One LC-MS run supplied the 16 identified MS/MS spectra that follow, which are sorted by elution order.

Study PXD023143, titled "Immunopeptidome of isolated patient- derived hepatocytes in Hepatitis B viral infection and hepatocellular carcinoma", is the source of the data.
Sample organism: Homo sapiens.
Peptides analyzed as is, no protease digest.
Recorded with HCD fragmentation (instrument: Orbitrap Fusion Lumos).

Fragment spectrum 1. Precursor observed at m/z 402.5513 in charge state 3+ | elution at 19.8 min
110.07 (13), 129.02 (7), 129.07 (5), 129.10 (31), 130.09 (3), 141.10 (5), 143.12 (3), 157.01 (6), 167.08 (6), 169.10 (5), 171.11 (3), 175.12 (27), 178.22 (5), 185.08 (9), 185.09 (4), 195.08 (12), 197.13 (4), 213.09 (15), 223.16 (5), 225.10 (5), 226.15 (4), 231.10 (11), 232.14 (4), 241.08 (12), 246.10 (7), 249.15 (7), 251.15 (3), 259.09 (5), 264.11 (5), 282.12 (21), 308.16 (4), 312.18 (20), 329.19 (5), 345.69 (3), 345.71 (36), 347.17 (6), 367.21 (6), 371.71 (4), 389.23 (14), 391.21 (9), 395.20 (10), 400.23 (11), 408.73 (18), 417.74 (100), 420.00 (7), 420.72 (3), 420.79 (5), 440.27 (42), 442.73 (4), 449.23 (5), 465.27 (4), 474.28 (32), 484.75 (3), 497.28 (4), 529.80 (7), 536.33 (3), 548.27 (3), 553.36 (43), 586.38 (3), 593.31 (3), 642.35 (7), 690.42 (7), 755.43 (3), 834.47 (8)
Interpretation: EEIGSHIKHR
Assignment confidence: near certain, 99%
Precursor mass error: +0.7 ppm
Explained intensity: 66%
Bond coverage: 8 of 9
Residues whose order the peaks leave open: none
Annotation:
- 175.12: y1
- 312.18: y2
- 440.27: y3
- 553.36: y4
- 690.42: y5
- 345.71: y5++
- 389.23: y6++
- 834.47: y7
- 417.74: y7++
- 474.28: y8++
- 259.09: b2
- 536.33: y4-NH3
- 408.73: y7-H2O++
- 465.27: y8-H2O++
- 529.80: y9-H2O++
- 241.08: b2-H2O
- 231.10: a2
- 143.12: int. IG-CO
- 171.11: int. IG
- 223.16: int. HI-CO
- 225.10: int. SH
- 251.15: int. HI
- 264.11: int. GSH-H2O
- 282.12: int. GSH
- 395.20: int. IGSH
- 110.07: Imm-H

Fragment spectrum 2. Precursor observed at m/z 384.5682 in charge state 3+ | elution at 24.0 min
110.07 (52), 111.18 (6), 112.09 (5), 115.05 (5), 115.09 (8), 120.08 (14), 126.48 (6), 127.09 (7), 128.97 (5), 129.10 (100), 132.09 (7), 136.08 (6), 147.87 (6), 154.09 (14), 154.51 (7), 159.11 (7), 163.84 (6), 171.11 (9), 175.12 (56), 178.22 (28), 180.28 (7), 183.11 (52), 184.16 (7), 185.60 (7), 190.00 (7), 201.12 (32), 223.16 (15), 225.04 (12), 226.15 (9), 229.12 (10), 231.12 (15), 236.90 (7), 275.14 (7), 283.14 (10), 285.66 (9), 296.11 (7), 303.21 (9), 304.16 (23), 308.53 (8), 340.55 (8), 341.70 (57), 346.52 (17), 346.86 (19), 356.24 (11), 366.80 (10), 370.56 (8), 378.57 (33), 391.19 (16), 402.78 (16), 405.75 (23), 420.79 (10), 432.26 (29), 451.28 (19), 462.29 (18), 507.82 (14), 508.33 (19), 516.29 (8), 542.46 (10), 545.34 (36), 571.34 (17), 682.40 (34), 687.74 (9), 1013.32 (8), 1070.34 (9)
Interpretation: EVLKHLKER
Assignment confidence: near certain, 99%
Precursor mass error: +0.5 ppm
Explained intensity: 39%
Bond coverage: 7 of 8
Residues whose order the peaks leave open: E1-V2
Annotation:
- 175.12: y1
- 304.16: y2
- 432.26: y3
- 545.34: y4
- 682.40: y5
- 341.70: y5++
- 405.75: y6++
- 462.29: y7++
- 308.53: y7+++
- 229.12: b2
- 201.12: a2
- 378.57: precursor-H2O+++
- 110.07: Imm-H
- 112.09: Imm-R-NH3

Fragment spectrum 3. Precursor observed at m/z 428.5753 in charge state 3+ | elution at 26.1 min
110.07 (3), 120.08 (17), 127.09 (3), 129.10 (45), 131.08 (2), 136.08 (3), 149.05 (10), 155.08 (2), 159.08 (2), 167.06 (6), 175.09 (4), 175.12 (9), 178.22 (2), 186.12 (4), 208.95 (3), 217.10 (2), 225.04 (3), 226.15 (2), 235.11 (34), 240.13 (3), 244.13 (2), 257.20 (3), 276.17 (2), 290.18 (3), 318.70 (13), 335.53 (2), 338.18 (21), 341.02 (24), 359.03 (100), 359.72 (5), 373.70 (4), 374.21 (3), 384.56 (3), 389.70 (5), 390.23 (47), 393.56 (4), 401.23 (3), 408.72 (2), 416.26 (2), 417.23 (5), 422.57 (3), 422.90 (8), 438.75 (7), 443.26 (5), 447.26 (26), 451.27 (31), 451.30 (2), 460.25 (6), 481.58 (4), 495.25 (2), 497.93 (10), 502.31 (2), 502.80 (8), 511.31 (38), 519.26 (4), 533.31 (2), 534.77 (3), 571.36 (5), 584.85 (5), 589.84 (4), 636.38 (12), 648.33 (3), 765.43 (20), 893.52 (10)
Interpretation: DFKKEGKIYR
Assignment confidence: near certain, 99%
Precursor mass error: +0.5 ppm
Explained intensity: 55%
Bond coverage: 9 of 9
Residues whose order the peaks leave open: none
Annotation:
- 175.12: y1
- 338.18: y2
- 451.27: y3
- 290.18: y4++
- 636.38: y5
- 318.70: y5++
- 765.43: y6
- 893.52: y7
- 447.26: y7++
- 511.31: y8++
- 584.85: y9++
- 390.23: y9+++
- 648.33: b5
- 417.23: b7++
- 374.21: y6-H2O++
- 438.75: y7-NH3++
- 502.31: y8-H2O++
- 502.80: y8-NH3++
- 408.72: b7-NH3++
- 235.11: a2
- 422.57: precursor-H2O+++
- 422.90: precursor-NH3+++
- 186.12: int. GK
- 257.20: int. KK
- 276.17: int. FK
- 443.26: int. KKEG
- 533.31: int. FKKE
- 120.08: Imm-F
- 136.08: Imm-Y

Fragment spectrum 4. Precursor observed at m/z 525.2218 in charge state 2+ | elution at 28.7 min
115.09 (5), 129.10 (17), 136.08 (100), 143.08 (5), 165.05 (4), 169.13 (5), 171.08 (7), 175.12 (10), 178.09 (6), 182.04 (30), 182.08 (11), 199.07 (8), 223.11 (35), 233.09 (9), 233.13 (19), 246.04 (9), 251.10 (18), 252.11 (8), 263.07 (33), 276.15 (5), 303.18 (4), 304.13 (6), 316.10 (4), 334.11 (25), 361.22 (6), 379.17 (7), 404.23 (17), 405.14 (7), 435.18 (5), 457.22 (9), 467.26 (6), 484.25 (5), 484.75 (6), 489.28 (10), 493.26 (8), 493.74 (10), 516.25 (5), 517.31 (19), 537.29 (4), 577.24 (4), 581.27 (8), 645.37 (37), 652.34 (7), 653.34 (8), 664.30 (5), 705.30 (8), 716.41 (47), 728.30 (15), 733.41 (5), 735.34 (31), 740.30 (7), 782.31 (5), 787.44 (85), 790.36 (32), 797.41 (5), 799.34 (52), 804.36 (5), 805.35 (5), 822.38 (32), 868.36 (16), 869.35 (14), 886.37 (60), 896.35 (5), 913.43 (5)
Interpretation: YSAM[Oxidation]RDQY
Assignment confidence: near certain, 99%
Precursor mass error: +0.6 ppm
Explained intensity: 42%
Bond coverage: 6 of 7
Residues whose order the peaks leave open: R5-D6
Annotation:
- 182.08: y1
- 581.27: y4
- 728.30: y5
- 799.34: y6
- 886.37: y7
- 251.10: b2
- 740.30: b6
- 868.36: b7
- 664.30: y5-CH4SO
- 735.34: y6-CH4SO
- 782.31: y6-NH3
- 822.38: y7-CH4SO
- 869.35: y7-NH3
- 435.18: y7-NH3++
- 233.09: b2-H2O
- 304.13: b3-H2O
- 223.11: a2
- 136.08: Imm-Y

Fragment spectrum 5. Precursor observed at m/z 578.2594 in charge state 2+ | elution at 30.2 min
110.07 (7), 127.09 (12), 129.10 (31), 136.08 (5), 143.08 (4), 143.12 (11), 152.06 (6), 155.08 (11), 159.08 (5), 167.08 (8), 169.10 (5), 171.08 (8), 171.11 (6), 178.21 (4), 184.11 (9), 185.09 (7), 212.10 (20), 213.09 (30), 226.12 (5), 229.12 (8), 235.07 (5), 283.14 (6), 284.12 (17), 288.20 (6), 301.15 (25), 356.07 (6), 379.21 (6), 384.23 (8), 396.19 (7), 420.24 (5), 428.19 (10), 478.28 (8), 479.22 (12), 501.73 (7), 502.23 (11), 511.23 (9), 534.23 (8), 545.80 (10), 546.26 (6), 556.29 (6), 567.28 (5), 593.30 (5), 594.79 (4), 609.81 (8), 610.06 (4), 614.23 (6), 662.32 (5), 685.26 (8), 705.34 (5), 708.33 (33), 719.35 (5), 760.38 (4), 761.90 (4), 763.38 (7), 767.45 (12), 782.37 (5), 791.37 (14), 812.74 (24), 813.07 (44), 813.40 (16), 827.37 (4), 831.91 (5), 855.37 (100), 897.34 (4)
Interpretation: AVAHVDDM[Oxidation]PNA
Assignment confidence: near certain, 99%
Precursor mass error: +1.4 ppm
Explained intensity: 38%
Bond coverage: 6 of 10
Residues whose order the peaks leave open: A1-V2, A3-H4, P9-A11
Annotation:
- 301.15: y3
- 171.11: b2
- 379.21: b4
- 478.28: b5
- 593.30: b6
- 708.33: b7
- 855.37: b8
- 428.19: b8++
- 283.14: y3-H2O
- 284.12: y3-NH3
- 897.34: y8-NH3
- 534.23: y10-NH3++
- 791.37: b8-CH4SO
- 143.12: a2
- 827.37: a8
- 546.26: precursor-CH4SO++
- 110.07: Imm-H

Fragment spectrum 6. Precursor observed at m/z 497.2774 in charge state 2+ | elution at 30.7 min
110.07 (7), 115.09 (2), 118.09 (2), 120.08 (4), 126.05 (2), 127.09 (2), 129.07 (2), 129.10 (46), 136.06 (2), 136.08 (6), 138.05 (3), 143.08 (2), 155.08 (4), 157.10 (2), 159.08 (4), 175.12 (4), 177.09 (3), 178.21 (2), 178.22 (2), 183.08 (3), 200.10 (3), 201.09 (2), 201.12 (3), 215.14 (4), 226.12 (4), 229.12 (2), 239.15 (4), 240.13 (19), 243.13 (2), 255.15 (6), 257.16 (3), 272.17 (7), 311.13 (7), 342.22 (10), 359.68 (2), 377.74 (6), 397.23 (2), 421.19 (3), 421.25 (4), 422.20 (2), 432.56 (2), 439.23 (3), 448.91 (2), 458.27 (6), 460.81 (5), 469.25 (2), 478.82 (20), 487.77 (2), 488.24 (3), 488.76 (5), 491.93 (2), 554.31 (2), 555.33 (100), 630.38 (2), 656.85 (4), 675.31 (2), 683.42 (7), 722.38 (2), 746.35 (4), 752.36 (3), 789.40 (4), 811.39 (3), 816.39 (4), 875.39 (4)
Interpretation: [Gln->pyro-Glu]-QAQKPSVPR
Assignment confidence: near certain, 99%
Precursor mass error: -0.1 ppm
Explained intensity: 44%
Bond coverage: 6 of 8
Residues whose order the peaks leave open: Q1-A2, S6-V7
Annotation:
- 175.12: y1
- 272.17: y2
- 458.27: y4
- 555.33: y5
- 683.42: y6
- 342.22: y6++
- 183.08: b2
- 311.13: b3
- 439.23: b4
- 722.38: b7
- 255.15: y2-NH3
- 397.23: y7-H2O++
- 422.20: b4-NH3
- 155.08: a2
- 488.76: precursor-NH3++
- 200.10: int. AQ
- 257.16: int. QK

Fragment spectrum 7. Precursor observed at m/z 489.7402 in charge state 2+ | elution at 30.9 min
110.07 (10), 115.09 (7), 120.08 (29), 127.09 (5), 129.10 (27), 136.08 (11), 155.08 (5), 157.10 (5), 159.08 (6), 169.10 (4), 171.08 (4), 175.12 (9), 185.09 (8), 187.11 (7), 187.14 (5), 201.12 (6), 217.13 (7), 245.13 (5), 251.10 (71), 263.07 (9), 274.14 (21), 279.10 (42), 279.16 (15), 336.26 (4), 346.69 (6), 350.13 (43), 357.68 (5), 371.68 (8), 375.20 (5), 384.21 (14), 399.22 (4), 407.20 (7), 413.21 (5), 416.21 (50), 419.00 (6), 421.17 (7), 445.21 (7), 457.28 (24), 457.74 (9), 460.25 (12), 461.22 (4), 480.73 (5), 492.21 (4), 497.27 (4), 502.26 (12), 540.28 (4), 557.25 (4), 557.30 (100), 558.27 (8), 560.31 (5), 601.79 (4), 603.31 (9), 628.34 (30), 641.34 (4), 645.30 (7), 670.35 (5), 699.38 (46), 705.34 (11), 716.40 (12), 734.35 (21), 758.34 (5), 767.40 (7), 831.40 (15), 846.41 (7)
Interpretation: FPNKAM[Oxidation]PSA
Assignment confidence: near certain, 99%
Precursor mass error: +1.8 ppm
Explained intensity: 28%
Bond coverage: 6 of 8
Residues whose order the peaks leave open: N3-K4, P7-S8
Annotation:
- 274.14: y3
- 421.17: y4
- 492.21: y5
- 734.35: y7
- 831.40: y8
- 416.21: y8++
- 245.13: b2
- 705.34: b6
- 445.21: b8++
- 159.08: y2-H2O
- 670.35: y7-CH4SO
- 767.40: y8-CH4SO
- 384.21: y8-CH4SO++
- 407.20: y8-H2O++
- 641.34: b6-CH4SO
- 217.13: a2
- 457.74: precursor-CH4SO++
- 480.73: precursor-H2O++
- 461.22: int. NKAM[Oxidation]
- 558.27: int. PNKAM[Oxidation]
- 120.08: Imm-F

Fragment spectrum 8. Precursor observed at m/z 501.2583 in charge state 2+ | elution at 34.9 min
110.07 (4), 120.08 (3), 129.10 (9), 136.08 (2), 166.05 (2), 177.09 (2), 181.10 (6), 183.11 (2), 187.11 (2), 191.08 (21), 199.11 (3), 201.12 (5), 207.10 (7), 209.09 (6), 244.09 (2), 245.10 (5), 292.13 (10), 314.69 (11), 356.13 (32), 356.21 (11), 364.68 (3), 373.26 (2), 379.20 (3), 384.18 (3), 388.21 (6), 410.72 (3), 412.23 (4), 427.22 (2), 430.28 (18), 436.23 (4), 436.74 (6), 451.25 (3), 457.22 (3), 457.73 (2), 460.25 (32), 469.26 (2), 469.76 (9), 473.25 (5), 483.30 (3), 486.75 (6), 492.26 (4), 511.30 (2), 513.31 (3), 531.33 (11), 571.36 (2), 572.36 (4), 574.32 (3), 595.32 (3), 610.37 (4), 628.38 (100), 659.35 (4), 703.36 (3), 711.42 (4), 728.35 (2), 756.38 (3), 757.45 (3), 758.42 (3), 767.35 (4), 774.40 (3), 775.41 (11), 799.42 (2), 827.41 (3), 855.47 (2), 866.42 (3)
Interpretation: EPM[Oxidation]PTGRVV
Assignment confidence: near certain, 99%
Precursor mass error: +0.9 ppm
Explained intensity: 56%
Bond coverage: 6 of 8
Residues whose order the peaks leave open: R7-V9
Annotation:
- 373.26: y3
- 430.28: y4
- 531.33: y5
- 628.38: y6
- 314.69: y6++
- 775.41: y7
- 388.21: y7++
- 436.74: y8++
- 513.31: y5-H2O
- 610.37: y6-H2O
- 711.42: y7-CH4SO
- 356.21: y7-CH4SO++
- 379.20: y7-H2O++
- 209.09: b2-H2O
- 356.13: b3-H2O
- 767.35: b7-H2O
- 384.18: b7-H2O++
- 866.42: b8-H2O
- 199.11: a2
- 469.26: precursor-CH4SO++
- 245.10: int. PM[Oxidation]
- 412.23: int. PTGR
- 511.30: int. PTGRV

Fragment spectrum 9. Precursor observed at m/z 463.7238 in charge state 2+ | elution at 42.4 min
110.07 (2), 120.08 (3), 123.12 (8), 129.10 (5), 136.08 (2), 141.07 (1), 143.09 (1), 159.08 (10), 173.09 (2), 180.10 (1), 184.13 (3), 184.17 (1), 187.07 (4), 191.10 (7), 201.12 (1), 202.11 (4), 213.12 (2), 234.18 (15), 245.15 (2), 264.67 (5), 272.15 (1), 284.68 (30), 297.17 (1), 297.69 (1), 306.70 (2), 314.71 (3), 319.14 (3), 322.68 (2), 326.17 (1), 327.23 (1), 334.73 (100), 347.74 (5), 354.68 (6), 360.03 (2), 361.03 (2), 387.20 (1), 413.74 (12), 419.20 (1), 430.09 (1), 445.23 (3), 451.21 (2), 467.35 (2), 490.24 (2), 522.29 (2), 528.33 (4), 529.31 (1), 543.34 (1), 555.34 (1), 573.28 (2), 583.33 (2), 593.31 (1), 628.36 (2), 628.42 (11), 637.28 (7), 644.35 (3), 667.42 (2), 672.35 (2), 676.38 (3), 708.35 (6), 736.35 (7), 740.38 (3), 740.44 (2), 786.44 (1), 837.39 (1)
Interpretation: DAFRM[Oxidation]VTA
Assignment confidence: near certain, 99%
Precursor mass error: +0.3 ppm
Explained intensity: 20%
Bond coverage: 6 of 7
Residues whose order the peaks leave open: D1-A2
Annotation:
- 191.10: y2
- 593.31: y5
- 740.38: y6
- 187.07: b2
- 490.24: b4
- 637.28: b5
- 319.14: b5++
- 736.35: b6
- 837.39: b7
- 419.20: b7++
- 173.09: y2-H2O
- 529.31: y5-CH4SO
- 676.38: y6-CH4SO
- 573.28: b5-CH4SO
- 672.35: b6-CH4SO
- 159.08: a2
- 708.35: a6
- 120.08: Imm-F

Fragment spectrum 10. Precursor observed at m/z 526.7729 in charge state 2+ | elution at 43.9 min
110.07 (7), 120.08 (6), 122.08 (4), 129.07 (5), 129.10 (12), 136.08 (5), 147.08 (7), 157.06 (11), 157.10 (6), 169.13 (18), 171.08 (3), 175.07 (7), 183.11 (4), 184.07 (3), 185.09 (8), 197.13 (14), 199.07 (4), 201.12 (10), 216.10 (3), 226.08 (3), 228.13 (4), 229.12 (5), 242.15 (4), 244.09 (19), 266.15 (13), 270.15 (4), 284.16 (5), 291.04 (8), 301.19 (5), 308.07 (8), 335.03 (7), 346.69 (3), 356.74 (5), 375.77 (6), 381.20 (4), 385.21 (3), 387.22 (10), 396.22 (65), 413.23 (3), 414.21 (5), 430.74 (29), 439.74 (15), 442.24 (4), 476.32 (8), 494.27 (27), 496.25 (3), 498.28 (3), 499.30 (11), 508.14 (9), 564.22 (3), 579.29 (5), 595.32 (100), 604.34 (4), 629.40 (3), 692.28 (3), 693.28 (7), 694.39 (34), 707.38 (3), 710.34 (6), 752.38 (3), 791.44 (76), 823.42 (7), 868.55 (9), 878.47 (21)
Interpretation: SSSPVTGYRV
Assignment confidence: near certain, 99%
Precursor mass error: +1.4 ppm
Explained intensity: 71%
Bond coverage: 5 of 9
Residues whose order the peaks leave open: G7-V10
Annotation:
- 494.27: y4
- 595.32: y5
- 694.39: y6
- 791.44: y7
- 396.22: y7++
- 878.47: y8
- 439.74: y8++
- 175.07: b2
- 387.22: y7-H2O++
- 430.74: y8-H2O++
- 157.06: b2-H2O
- 244.09: b3-H2O
- 147.08: a2
- 157.10: int. SP-CO
- 169.13: int. PV-CO
- 183.11: int. VT-H2O
- 185.09: int. SP
- 197.13: int. PV
- 201.12: int. VT
- 266.15: int. SPV-H2O
- 284.16: int. SPV
- 385.21: int. SPVT
- 136.08: Imm-Y

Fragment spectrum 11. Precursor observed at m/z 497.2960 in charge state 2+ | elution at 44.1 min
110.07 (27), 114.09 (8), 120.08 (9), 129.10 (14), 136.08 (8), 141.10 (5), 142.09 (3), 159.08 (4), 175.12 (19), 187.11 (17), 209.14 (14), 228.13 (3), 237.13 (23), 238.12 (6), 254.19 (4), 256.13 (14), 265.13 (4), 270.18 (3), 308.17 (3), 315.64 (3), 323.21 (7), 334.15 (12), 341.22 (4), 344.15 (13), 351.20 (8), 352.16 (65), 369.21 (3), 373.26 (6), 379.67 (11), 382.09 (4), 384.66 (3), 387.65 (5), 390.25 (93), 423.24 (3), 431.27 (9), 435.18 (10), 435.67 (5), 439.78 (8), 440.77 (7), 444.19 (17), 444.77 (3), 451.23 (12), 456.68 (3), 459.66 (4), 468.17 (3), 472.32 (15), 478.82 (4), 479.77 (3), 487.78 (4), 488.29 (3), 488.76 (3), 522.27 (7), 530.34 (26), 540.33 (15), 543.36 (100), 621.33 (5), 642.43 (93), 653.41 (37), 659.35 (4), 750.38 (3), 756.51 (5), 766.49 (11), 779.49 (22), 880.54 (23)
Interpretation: DVHVAVVVR
Assignment confidence: near certain, 99%
Precursor mass error: +0.7 ppm
Explained intensity: 62%
Bond coverage: 7 of 8
Residues whose order the peaks leave open: none
Annotation:
- 175.12: y1
- 373.26: y3
- 472.32: y4
- 543.36: y5
- 642.43: y6
- 779.49: y7
- 390.25: y7++
- 439.78: y8++
- 352.16: b3
- 451.23: b4
- 522.27: b5
- 431.27: y8-NH3++
- 334.15: b3-H2O
- 187.11: a2
- 423.24: a4
- 488.29: precursor-H2O++
- 209.14: int. VH-CO
- 237.13: int. VH
- 270.18: int. VAV
- 308.17: int. HVA
- 110.07: Imm-H

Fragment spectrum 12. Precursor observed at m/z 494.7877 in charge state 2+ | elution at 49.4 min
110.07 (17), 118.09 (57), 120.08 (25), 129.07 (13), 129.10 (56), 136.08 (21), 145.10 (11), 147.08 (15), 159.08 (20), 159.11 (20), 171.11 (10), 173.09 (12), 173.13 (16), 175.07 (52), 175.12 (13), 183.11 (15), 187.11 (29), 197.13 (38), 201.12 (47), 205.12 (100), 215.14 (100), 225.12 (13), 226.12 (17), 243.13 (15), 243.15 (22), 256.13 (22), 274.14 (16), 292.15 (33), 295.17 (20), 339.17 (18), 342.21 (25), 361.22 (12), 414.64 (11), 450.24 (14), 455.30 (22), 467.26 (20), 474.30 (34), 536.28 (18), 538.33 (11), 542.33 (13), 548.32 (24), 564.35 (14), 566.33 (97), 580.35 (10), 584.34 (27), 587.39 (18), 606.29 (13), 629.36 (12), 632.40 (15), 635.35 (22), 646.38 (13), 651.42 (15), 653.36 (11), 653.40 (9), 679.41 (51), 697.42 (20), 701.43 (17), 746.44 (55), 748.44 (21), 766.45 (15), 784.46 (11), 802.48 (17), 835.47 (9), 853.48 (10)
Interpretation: EINKVISSV
Assignment confidence: near certain, 99%
Precursor mass error: +0.8 ppm
Explained intensity: 58%
Bond coverage: 6 of 8
Residues whose order the peaks leave open: E1-I2, K4-V5
Annotation:
- 118.09: y1
- 205.12: y2
- 292.15: y3
- 632.40: y6
- 746.44: y7
- 243.13: b2
- 584.34: b5
- 697.42: b6
- 784.46: b7
- 187.11: y2-H2O
- 274.14: y3-H2O
- 225.12: b2-H2O
- 339.17: b3-H2O
- 467.26: b4-H2O
- 566.33: b5-H2O
- 679.41: b6-H2O
- 766.45: b7-H2O
- 853.48: b8-H2O
- 215.14: a2
- 147.08: int. SS-CO
- 173.13: int. IS-CO
- 175.07: int. SS
- 183.11: int. IS-H2O
- 201.12: int. IS
- 243.15: int. NK
- 342.21: int. NKV
- 455.30: int. INKV

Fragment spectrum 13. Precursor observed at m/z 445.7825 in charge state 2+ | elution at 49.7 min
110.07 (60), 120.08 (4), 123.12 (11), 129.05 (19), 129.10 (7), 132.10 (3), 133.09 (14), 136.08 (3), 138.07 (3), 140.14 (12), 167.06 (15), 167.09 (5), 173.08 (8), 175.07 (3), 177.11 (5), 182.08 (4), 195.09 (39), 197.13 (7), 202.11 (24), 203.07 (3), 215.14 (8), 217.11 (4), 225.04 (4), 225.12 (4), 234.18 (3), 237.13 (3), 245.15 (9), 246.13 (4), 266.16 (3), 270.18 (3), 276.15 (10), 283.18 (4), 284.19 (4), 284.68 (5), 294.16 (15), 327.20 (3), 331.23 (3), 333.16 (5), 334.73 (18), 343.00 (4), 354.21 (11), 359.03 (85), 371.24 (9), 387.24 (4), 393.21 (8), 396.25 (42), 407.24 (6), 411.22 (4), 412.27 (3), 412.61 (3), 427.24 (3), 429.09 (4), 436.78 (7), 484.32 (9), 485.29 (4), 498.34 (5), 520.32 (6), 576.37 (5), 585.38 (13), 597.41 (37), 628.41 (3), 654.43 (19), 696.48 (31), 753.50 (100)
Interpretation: HGVILPRV
Assignment confidence: near certain, 99%
Precursor mass error: +0.8 ppm
Explained intensity: 45%
Bond coverage: 6 of 7
Residues whose order the peaks leave open: P6-R7
Annotation:
- 371.24: y3
- 484.32: y4
- 597.41: y5
- 696.48: y6
- 753.50: y7
- 195.09: b2
- 294.16: b3
- 407.24: b4
- 520.32: b5
- 387.24: b7++
- 354.21: y3-NH3
- 276.15: b3-H2O
- 167.09: a2
- 266.16: a3
- 436.78: precursor-H2O++
- 270.18: int. GVI
- 110.07: Imm-H

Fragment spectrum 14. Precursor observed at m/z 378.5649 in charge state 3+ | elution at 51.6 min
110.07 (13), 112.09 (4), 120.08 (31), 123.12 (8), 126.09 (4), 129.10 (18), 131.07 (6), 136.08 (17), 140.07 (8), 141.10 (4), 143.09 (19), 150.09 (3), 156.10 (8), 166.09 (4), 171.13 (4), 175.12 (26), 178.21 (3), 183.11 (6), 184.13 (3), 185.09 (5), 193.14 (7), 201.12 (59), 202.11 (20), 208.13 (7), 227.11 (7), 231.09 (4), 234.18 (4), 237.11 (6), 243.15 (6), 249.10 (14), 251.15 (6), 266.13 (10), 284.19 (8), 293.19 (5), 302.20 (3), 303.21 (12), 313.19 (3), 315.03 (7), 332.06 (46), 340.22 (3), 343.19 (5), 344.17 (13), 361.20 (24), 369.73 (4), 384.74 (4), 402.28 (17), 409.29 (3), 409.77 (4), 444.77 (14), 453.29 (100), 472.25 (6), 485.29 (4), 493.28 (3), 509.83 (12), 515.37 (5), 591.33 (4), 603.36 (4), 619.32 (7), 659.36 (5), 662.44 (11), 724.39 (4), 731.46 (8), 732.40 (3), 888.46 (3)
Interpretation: DLSRFLVKR
Assignment confidence: near certain, 99%
Precursor mass error: +1.1 ppm
Explained intensity: 45%
Bond coverage: 8 of 8
Residues whose order the peaks leave open: none
Annotation:
- 175.12: y1
- 303.21: y2
- 402.28: y3
- 515.37: y4
- 662.44: y5
- 409.77: y6++
- 453.29: y7++
- 509.83: y8++
- 340.22: y8+++
- 472.25: b4
- 619.32: b5
- 732.40: b6
- 444.77: y7-NH3++
- 201.12: a2
- 591.33: a5
- 112.09: Imm-R-NH3
- 120.08: Imm-F

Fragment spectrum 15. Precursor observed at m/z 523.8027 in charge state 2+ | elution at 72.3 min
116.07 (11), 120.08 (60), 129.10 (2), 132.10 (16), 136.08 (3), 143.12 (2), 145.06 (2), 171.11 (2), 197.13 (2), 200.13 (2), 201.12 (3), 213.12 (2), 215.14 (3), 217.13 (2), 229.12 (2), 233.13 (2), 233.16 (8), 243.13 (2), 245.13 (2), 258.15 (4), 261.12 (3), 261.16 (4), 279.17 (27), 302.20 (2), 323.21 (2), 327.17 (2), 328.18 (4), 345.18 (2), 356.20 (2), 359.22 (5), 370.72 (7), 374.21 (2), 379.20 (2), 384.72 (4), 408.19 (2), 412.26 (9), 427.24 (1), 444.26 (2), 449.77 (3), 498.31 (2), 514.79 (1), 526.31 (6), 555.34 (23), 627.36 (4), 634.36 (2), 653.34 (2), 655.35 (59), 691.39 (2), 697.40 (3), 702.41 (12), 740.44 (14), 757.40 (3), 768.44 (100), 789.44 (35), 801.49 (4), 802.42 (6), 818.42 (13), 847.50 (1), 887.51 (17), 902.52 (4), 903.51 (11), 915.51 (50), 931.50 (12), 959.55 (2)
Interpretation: AQRAVELFI
Assignment confidence: near certain, 99%
Precursor mass error: -1.1 ppm
Explained intensity: 64%
Bond coverage: 7 of 8
Residues whose order the peaks leave open: A1-Q2
Annotation:
- 132.10: y1
- 279.17: y2
- 847.50: y7
- 356.20: b3
- 427.24: b4
- 526.31: b5
- 655.35: b6
- 328.18: b6++
- 768.44: b7
- 384.72: b7++
- 915.51: b8
- 261.16: y2-H2O
- 498.31: a5
- 627.36: a6
- 740.44: a7
- 887.51: a8
- 143.12: int. AV-CO
- 171.11: int. AV
- 201.12: int. VE-CO
- 215.14: int. EL-CO
- 229.12: int. VE
- 243.13: int. EL
- 120.08: Imm-F

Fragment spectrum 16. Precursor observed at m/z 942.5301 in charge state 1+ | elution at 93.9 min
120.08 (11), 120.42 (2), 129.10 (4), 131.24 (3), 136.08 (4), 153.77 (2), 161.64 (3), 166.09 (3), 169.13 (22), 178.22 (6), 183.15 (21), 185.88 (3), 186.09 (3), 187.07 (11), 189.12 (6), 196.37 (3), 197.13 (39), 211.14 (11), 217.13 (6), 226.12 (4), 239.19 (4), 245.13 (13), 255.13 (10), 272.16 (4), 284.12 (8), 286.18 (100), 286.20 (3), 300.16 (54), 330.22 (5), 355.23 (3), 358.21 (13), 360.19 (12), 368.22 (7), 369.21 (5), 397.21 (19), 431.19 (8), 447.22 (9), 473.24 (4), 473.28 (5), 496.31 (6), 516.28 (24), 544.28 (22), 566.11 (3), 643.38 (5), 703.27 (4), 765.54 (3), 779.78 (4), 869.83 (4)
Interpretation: DAIFPIPVA
Assignment confidence: near certain, 99%
Precursor mass error: +0.6 ppm
Explained intensity: 71%
Bond coverage: 6 of 8
Residues whose order the peaks leave open: D1-A2, V8-A9
Annotation:
- 189.12: y2
- 286.18: y3
- 496.31: y5
- 643.38: y6
- 187.07: b2
- 300.16: b3
- 447.22: b4
- 544.28: b5
- 272.16: a3
- 516.28: a5
- 169.13: int. PV-CO
- 183.15: int. PI-CO
- 197.13: int. PV
- 211.14: int. PI
- 217.13: int. FP-CO
- 245.13: int. FP
- 358.21: int. IFP
- 120.08: Imm-F